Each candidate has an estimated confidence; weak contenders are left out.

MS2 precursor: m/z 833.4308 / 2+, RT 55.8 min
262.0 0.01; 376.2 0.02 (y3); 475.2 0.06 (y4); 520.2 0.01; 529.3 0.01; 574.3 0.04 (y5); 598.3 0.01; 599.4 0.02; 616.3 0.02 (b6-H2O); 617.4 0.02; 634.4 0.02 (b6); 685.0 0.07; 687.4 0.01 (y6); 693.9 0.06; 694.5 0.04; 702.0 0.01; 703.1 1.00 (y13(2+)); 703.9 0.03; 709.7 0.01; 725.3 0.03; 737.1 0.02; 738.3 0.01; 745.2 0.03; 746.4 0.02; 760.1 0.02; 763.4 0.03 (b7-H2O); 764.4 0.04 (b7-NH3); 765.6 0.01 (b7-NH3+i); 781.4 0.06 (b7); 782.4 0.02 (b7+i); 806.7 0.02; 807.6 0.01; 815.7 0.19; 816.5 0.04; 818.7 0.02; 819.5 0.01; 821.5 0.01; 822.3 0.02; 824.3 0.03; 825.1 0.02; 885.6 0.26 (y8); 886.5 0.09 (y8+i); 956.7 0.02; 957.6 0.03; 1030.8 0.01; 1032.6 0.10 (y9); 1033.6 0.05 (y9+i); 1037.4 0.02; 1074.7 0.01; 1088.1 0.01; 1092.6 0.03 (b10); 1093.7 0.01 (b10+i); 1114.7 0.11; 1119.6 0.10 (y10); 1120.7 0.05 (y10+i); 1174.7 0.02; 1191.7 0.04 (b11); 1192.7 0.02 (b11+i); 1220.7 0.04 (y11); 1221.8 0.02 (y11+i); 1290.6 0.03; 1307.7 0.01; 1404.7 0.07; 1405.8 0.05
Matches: {"FNPSTSFPTLVVNDK": 0.99}
PTMs: none
Precursor mass error: +3.6 ppm
Neutral mass: 1664.847 Da

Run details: Conditions of this sample: run type: fraction series; organism: Methanosaeta and Candidatus Velamenicoccus archaeovorus (enrichment culture); material: cells; medium: methanogenic medium with limonene as carbon source; fraction: gel slice 10. Cleaved with trypsin. Fragment spectra were generated by CID and measured on LTQ Orbitrap Velos. Expect fragment mass errors of up to 0.5 m/z.